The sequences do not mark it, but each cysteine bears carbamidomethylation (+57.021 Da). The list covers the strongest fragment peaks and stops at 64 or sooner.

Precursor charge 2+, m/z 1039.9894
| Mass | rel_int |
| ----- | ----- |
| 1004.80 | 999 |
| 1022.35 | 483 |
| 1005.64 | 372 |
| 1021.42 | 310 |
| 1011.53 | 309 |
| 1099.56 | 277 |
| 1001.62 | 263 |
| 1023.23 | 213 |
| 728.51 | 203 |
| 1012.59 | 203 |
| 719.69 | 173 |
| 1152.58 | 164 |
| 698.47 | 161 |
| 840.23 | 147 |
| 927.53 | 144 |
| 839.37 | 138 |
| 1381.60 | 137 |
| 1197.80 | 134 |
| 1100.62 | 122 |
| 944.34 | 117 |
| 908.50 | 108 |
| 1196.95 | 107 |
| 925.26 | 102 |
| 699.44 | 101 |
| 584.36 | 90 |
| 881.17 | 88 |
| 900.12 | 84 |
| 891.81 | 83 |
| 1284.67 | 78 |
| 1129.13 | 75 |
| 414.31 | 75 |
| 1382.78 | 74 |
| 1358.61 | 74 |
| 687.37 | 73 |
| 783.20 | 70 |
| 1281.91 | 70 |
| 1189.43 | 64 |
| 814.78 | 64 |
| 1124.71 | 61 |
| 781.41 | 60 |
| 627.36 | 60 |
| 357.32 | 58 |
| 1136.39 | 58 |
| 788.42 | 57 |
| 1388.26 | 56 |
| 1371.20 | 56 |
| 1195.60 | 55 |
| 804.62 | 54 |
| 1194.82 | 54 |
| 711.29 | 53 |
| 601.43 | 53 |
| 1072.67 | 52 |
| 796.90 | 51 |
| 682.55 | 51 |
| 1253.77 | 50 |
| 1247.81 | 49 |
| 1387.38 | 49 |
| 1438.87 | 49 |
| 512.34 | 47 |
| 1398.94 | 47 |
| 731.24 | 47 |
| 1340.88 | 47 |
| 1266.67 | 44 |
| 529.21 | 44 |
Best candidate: [Formyl]-FLYGDGNGKGDNDNGLGPLK
Estimated probability: 80%
Measured neutral mass: 2077.964 Da
Peak assignments: y3 at 357.32, y4 at 414.31, y6 at 584.36, y7 at 698.47, y15^2 at 728.51, y9 at 927.53, y11 at 1099.56, y11 M+1 at 1100.62, b11 at 1152.58, y13 at 1284.67, b13 at 1381.60, b13 M+1 at 1382.78

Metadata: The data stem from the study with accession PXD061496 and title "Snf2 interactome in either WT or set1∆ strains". This one is from Saccharomyces cerevisiae. Proteolysis: trypsin. The spectra were recorded on Orbitrap Fusion. Expect fragment mass errors of up to 0.5 m/z.